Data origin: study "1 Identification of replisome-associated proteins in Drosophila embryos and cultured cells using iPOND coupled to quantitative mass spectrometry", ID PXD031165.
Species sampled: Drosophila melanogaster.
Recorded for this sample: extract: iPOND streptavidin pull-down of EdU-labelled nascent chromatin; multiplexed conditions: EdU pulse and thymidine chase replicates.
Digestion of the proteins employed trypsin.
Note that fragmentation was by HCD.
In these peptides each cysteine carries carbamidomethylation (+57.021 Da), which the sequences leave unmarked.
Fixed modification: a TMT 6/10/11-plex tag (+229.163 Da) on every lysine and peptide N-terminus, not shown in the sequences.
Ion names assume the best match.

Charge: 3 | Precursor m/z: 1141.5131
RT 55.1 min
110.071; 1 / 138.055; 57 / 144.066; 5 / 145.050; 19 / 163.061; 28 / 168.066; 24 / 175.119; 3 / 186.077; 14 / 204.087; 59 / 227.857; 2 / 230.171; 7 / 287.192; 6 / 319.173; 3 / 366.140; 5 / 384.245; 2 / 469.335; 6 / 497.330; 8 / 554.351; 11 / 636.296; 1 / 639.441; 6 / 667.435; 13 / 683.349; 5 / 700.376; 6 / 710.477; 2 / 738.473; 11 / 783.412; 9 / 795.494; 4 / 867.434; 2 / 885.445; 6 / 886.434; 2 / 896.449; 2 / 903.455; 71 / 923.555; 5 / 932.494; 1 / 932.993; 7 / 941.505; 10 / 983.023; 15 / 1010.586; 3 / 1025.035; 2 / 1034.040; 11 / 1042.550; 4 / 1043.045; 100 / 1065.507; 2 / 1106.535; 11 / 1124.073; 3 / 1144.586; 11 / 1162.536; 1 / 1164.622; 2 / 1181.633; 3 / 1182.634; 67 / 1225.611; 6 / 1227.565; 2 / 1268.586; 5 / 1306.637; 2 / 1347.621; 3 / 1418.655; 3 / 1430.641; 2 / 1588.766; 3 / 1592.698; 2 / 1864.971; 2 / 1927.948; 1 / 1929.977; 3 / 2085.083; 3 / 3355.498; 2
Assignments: [(175.12, "y1"), (319.17, "y3"), (700.38, "y7"), (287.19, "b1"), (384.25, "b2"), (497.33, "b3"), (554.35, "b4"), (667.44, "b5"), (738.47, "b6"), (795.49, "b7"), (923.56, "b8"), (1010.59, "b9"), (1182.63, "b11"), (683.35, "y7-NH3"), (1164.62, "b11-H2O"), (469.34, "a3"), (639.44, "a5"), (710.48, "a6"), (138.06, "HexNAc fragment"), (144.07, "HexNAc fragment"), (168.07, "HexNAc-2H2O"), (186.08, "HexNAc-H2O"), (204.09, "HexNAc"), (366.14, "HexHexNAc"), (941.51, "Y0++"), (1043.05, "Y1++"), (1144.59, "Y2++"), (1225.61, "Y3++"), (1306.64, "Y4++"), (2085.08, "Y1"), (230.17, "whole tag")]
Peptide: GPIGLAGQSGDPGLN[+1540.5285]GSR
Chance of being right: 0.90
Modified residues: an N-glycan of composition HexNAc2Hex7 on N15
Formula: C134[13C]4H229N26[15N]O72
Precursor error: -0.5 ppm
Order not shown by the fragments: G10-D11, P12-N15, G16-S17